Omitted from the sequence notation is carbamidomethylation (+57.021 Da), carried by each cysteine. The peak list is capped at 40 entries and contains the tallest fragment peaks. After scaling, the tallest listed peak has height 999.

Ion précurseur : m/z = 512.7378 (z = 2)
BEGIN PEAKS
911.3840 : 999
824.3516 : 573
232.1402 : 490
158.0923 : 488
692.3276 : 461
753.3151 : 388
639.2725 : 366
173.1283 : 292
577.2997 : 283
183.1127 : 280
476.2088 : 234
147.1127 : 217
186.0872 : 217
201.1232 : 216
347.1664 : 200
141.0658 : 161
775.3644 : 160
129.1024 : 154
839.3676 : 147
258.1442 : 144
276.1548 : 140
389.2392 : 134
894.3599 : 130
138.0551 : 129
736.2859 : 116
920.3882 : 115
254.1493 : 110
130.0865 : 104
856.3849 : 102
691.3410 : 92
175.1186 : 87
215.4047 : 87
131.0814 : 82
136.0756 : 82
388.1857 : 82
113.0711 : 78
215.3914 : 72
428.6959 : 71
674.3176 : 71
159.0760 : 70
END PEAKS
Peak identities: {"y8": 911.3840, "y7": 824.3516, "y2": 232.1402, "y1-NH3": 158.0923, "y6": 753.3151, "y5": 639.2725, "a2": 173.1283, "b2-H2O": 183.1127, "y4": 476.2088, "int(AN)": 186.0872, "b2": 201.1232, "y3": 347.1664, "int(SA-H2O)": 141.0658, "y8-NH3": 894.3599, "y6-NH3": 736.2859, "b3-H2O": 254.1493, "y1": 175.1186, "int(SA-CO)": 131.0814, "Y immonium": 136.0756, "int(SA)": 159.0760}
Candidates, best first:
1. ISANYEDGR (confidence 99%)
Modifications: none | Elemental formula: C42H65N13O17 | Share of listed intensity explained: 66% | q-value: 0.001 | Residues the ladder does not order: none

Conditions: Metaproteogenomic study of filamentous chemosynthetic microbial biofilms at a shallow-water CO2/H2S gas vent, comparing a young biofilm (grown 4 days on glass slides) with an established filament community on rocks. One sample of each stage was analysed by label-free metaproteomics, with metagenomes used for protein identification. Recorded for this sample: organism: microbial mat metagenome (Epsilon- and Gammaproteobacteria); material: filamentous microbial biofilm; setting: shallow-water marine gas vent, about 3 m depth; extract: total protein, Laemmli buffer and urea, in-gel trypsin digest; method: label-free nanoLC-MS/MS, C18, Q Exactive HF, data-dependent acquisition. Enzyme: trypsin.